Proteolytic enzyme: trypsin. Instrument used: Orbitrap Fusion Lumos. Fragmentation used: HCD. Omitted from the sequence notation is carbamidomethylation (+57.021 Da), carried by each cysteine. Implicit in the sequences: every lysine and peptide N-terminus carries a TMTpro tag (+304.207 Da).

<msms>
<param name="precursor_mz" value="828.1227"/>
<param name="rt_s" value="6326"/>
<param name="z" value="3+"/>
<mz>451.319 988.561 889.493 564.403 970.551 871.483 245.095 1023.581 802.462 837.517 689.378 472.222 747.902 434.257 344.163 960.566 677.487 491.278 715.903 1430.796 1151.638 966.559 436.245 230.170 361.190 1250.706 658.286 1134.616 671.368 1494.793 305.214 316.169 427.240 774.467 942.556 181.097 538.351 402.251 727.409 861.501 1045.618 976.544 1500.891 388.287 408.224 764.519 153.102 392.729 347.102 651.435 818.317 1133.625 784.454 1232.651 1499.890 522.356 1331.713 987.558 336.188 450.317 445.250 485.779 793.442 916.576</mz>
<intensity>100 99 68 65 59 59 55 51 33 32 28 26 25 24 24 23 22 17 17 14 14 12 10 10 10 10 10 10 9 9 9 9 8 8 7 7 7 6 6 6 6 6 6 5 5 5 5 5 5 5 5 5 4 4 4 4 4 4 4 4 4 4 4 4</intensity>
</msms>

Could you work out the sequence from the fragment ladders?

The 3+ precursor ion, m/z 828.1227, has neutral mass 2481.346 Da.

y ions read from the C-terminal end; the starting point is water plus a proton (19.018):
y1 451.319: +432.301 = K(+304.21)
y2 564.403: +113.084 = L/I
y3 677.487: +113.084 = L/I
y4 837.517: +160.030 = C(+57.02)
y5 966.559: +129.042 = E
y6 1023.581: +57.022 = G
y7 1151.638: +128.057 = Q
y8 1250.706: +99.068 = V
y10 1494.793: +244.087 = possibly D + E, or M(+15.99) + P (order not shown)
The whole peptide (MH+) lies 987.56 above the last y ion, matching unidentified residues

The b ladder begins at 1.007 (a proton) and is read from the N-terminus:
b1 434.257: +433.250 = E with the terminal +304.21
b2 491.278: +57.021 = G
b4 689.378: +198.100 = possibly P + T (order not shown)
b5 802.462: +113.084 = L/I
b6 889.493: +87.031 = S
b7 988.561: +99.068 = V
b9 1232.651: +244.090 = possibly M(+15.99) + P (order not shown)
b10 1331.713: +99.062 = V

Combined: EG<gap 198.100>LSV<gap 244.090>VQGECLLK. These steps give only the mass of each gap. Leu and Ile weigh the same, so both are written L.

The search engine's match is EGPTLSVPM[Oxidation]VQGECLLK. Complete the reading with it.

198.100: PT, 198.100 by calculation
244.090: PM[Oxidation], 244.088 by calculation
Total: 2481.347 Da calculated, 2481.346 Da from the precursor.

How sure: 0.99
Labelled peaks:
245.095 int(PM[Oxidation])
305.214 whole tag
344.163 int(VPM[Oxidation])
347.102 int(GEC)
434.257 b1
451.319 y1
472.222 int(PM[Oxidation]VQ)
491.278 b2
564.403 y2
658.286 int(PM[Oxidation]VQGE)
671.368 b4-H2O
677.487 y3
689.378 b4
715.903 y10-CH4SO(2+)
747.902 y10(2+)
774.467 a5
784.454 b5-H2O
802.462 b5
837.517 y4
861.501 a6
871.483 b6-H2O
889.493 b6
960.566 a7
966.559 y5
970.551 b7-H2O
988.561 b7
1023.581 y6
1133.625 y7-H2O
1134.616 y7-NH3
1151.638 y7
1232.651 b9
1250.706 y8
1331.713 b10
1430.796 y10-CH4SO
1494.793 y10